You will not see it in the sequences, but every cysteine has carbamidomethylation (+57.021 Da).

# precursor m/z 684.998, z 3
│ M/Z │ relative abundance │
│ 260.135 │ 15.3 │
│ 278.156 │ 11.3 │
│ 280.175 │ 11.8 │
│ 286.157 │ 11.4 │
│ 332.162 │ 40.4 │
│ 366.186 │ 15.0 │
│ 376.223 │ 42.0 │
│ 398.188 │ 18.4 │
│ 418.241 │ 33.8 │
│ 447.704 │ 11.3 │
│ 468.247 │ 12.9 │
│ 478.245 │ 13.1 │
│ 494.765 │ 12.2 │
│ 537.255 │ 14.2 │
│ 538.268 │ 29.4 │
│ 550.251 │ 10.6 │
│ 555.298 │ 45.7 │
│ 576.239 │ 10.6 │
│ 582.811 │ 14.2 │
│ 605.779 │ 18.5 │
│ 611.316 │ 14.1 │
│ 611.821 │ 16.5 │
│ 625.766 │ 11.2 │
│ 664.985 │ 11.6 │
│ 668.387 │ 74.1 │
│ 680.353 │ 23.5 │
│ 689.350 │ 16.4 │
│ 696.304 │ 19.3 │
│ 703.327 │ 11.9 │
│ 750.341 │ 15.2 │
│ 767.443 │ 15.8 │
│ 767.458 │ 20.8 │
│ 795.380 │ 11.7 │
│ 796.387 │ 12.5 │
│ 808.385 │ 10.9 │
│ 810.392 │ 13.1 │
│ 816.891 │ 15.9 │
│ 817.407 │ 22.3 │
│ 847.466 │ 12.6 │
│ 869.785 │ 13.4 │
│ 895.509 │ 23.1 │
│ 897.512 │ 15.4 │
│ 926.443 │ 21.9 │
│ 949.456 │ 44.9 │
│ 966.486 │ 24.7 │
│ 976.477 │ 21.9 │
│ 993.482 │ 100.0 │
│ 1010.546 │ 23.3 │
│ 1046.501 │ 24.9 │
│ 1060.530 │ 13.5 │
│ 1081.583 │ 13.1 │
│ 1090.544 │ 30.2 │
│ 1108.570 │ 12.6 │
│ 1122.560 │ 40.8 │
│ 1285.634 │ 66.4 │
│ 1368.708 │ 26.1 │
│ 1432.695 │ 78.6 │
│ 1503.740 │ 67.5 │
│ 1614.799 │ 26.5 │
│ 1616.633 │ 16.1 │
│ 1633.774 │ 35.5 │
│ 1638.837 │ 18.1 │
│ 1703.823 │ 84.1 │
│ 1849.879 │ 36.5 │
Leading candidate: TTFAEAFGM(+15.99)ADQVLHSGVR - 99%
Mods: oxidation on M9 | Molecular formula: C89H137N25O29S | Monoisotopic mass: 2051.9735 Da | Matched intensity: 46% | Measured neutral mass: 2051.972 Da
Matched peaks: 418.241 -> y4, 555.298 -> y5, 278.156 -> y5++, 668.387 -> y6, 767.458 -> y7, 895.509 -> y8, 1010.546 -> y9, 1081.583 -> y10, 1285.634 -> y12, 1432.695 -> y13, 1503.740 -> y14, 816.891 -> y15++, 1703.823 -> y16, 976.477 -> y18++, 550.251 -> b5, 538.268 -> y5-NH3, 1368.708 -> y13-CH4SO, 1614.799 -> y15-H2O, 808.385 -> y15-NH3++, 332.162 -> b3-H2O, 750.341 -> b7-H2O

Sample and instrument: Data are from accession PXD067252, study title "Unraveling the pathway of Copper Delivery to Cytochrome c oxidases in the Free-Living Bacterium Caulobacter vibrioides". The specimen is from Caulobacter vibrioides NA1000. Experimental condition: strain: NA1000; material: whole cells. The peptides result from digestion with trypsin. The instrument was timsTOF Pro.